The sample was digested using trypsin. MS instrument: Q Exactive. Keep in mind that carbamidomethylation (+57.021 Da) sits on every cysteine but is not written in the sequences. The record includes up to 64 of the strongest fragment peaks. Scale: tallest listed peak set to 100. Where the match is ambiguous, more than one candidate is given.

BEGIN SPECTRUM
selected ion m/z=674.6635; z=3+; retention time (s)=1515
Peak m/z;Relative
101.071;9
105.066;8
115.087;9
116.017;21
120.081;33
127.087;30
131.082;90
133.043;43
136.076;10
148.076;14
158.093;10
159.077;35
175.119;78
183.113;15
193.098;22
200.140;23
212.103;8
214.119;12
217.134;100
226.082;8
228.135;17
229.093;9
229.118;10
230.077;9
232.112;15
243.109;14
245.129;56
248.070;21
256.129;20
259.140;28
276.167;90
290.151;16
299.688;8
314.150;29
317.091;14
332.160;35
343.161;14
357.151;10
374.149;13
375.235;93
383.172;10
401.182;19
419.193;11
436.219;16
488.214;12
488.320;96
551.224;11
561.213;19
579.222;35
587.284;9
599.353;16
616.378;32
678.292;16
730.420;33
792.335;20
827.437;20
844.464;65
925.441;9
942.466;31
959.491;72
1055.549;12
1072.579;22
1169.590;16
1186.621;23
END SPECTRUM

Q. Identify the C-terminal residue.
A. R, arginine.

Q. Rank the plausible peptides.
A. SAPFSSCVNLDNNQLVTR
Match confidence: high

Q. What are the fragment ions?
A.
  217.134 internal-PF-CO
  488.320 y4+
  375.235 y3+
  276.167 y2+
  131.082 a2+
  175.119 y1+
  959.491 y8+
  844.464 y7+
  245.129 internal-PF
  133.043 imm(C(cam))
  579.222 internal-PFSSC
  159.077 b2+
  332.160 internal-PFS
  730.420 y6+
  120.081 imm(F)
  616.378 y5+
  942.466 y8-NH3+
  314.150 internal-PFS-H2O
  259.140 y2-NH3+
  1186.621 y10+
  1072.579 y9+
  248.070 internal-SC
  827.437 y7-NH3+
  256.129 b3+
  228.135 a3+
  599.353 y5-NH3+
  1169.590 y10-NH3+
  678.292 internal-PFSSCV
  343.161 internal-NLD
  243.109 internal-NQ
  374.149 internal-CVN
  214.119 internal-VN
  1055.549 y9-NH3+
  419.193 internal-PFSS
  229.118 internal-LD
  158.093 y1-NH3+
  357.151 internal-NNQ
  230.077 internal-DN
  101.071 imm(Q)
  229.093 internal-NN
  299.688 y5-H2O++

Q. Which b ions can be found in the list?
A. b2 and b3.

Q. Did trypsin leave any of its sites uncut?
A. None.